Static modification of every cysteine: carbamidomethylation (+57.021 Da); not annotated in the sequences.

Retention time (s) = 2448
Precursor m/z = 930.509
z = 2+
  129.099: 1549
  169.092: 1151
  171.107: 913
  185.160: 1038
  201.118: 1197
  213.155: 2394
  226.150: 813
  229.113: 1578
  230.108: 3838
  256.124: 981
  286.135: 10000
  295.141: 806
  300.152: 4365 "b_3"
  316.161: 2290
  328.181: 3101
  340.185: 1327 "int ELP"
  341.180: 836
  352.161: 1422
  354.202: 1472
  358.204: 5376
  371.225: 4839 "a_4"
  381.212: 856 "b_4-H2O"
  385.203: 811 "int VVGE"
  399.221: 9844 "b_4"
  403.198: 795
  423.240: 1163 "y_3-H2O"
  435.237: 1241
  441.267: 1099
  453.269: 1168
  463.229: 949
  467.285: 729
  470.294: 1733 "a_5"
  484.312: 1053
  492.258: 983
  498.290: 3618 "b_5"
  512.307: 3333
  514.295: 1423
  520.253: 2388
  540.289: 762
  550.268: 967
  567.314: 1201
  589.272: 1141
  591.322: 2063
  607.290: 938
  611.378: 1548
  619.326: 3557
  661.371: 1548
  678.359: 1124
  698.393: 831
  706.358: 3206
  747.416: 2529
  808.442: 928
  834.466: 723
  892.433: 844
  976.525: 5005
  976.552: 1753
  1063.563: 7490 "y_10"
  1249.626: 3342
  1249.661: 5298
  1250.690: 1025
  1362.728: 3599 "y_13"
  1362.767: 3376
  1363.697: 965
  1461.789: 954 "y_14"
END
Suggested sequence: [+42.0106]-GTVVVGELPAGGPRSFFK
How sure: 60%
Alternatives: something else (40%)

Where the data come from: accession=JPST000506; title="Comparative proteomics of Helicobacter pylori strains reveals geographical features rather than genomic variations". Experimental condition: organism: Helicobacter pylori. Proteolysis was carried out with trypsin.